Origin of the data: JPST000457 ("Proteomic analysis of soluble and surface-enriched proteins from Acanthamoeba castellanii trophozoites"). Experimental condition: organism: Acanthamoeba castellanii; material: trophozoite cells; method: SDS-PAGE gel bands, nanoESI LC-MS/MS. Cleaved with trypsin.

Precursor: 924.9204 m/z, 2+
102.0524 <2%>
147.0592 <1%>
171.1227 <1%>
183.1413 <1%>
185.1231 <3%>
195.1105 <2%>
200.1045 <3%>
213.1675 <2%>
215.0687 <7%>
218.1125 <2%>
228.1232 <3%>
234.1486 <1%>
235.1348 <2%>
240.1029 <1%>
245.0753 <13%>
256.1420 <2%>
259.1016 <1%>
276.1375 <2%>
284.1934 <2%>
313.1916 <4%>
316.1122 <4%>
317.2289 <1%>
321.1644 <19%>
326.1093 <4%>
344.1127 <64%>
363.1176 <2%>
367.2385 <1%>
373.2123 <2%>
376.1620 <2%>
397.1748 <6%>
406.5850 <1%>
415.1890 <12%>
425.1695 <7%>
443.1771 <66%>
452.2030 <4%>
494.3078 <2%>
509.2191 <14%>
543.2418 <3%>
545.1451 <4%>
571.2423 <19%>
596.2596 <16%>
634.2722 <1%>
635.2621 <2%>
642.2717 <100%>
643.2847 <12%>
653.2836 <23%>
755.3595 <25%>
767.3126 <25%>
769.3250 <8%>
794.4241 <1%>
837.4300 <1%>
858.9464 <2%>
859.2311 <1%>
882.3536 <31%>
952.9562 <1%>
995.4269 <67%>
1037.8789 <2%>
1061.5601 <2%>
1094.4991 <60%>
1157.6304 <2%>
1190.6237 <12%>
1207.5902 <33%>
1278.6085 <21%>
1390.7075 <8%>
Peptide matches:
- (+42.01)-GDEVQALVIDNGSGMC(+71.04)K 99%
Calculated mass: 1847.8393 Da; Backbone bonds with an ion: 14 of 16; Observed mass: 1847.826 Da
Identified fragments:
102.0524 <2%> ?
147.0592 <1%> ?
171.1227 <1%> ?
183.1413 <1%> ?
185.1231 <3%> ?
195.1105 <2%> ?
200.1045 <3%> internal-QA
213.1675 <2%> ?
215.0687 <7%> b2
218.1125 <2%> ?
228.1232 <3%> ?
234.1486 <1%> ?
235.1348 <2%> ?
240.1029 <1%> ?
245.0753 <13%> internal-DE
256.1420 <2%> ?
259.1016 <1%> internal-NGS
276.1375 <2%> ?
284.1934 <2%> ?
313.1916 <4%> internal-QAL
316.1122 <4%> a3
317.2289 <1%> ?
321.1644 <19%> y2
326.1093 <4%> b3-18
344.1127 <64%> b3
363.1176 <2%> internal-GMC(+71.04)
367.2385 <1%> ?
373.2123 <2%> ?
376.1620 <2%> ?
397.1748 <6%> ?
406.5850 <1%> ?
415.1890 <12%> a4
425.1695 <7%> b4-18
443.1771 <66%> b4
452.2030 <4%> y3
494.3078 <2%> ?
509.2191 <14%> y4
543.2418 <3%> a5
545.1451 <4%> ?
571.2423 <19%> b5
596.2596 <16%> y5
634.2722 <1%> ?
635.2621 <2%> y6-18
642.2717 <100%> b6
643.2847 <12%> b6+i
653.2836 <23%> y6
755.3595 <25%> b7
767.3126 <25%> y7
769.3250 <8%> ?
794.4241 <1%> ?
837.4300 <1%> b8-17
858.9464 <2%> ?
859.2311 <1%> ?
882.3536 <31%> y8
952.9562 <1%> ?
995.4269 <67%> y9
1037.8789 <2%> ?
1061.5601 <2%> ?
1094.4991 <60%> y10
1157.6304 <2%> ?
1190.6237 <12%> ?
1207.5902 <33%> y11
1278.6085 <21%> y12
1390.7075 <8%> ?